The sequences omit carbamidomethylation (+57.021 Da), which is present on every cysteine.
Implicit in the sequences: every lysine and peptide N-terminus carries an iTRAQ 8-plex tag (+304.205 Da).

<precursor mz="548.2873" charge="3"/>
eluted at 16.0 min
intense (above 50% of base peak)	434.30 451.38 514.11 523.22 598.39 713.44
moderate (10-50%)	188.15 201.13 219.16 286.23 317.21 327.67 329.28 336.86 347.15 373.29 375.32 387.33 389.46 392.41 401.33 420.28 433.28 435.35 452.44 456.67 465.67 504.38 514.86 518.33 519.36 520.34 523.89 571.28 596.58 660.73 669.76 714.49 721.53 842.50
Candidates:
1) EHTEEDFK (0.99)
PTMs: only the fixed ones
Elemental formula: C58[13C]14H111N17[15N]2O24
Calculated monoisotopic mass: 1641.8460 Da
Mass error: -3.6 ppm
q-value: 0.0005
Order not fixed by the main ion series: none
Interpreted peaks:
m/z 286.23: b2++
m/z 336.86: b3++
m/z 392.41: b4-H2O++
m/z 401.33: b4++
m/z 433.28: y1-H2O
m/z 434.30: b1
m/z 435.35: b1 iso1
m/z 451.38: y1
m/z 452.44: y1 iso1
m/z 465.67: b5++
m/z 523.22: b6++
m/z 571.28: b2
m/z 598.39: y2
m/z 713.44: y3
m/z 714.49: y3 iso1
m/z 842.50: y4

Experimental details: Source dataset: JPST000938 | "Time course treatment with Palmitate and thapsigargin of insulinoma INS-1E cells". The biological material was derived from Rattus rattus. Experimental condition: material: INS-1E insulinoma cells; strain: INS-1E. The protein sample was treated with trypsin for digestion. Fragmentation was carried out by CID, with LTQ Orbitrap Velos as the instrument. Fragment tolerance: 0.5 m/z.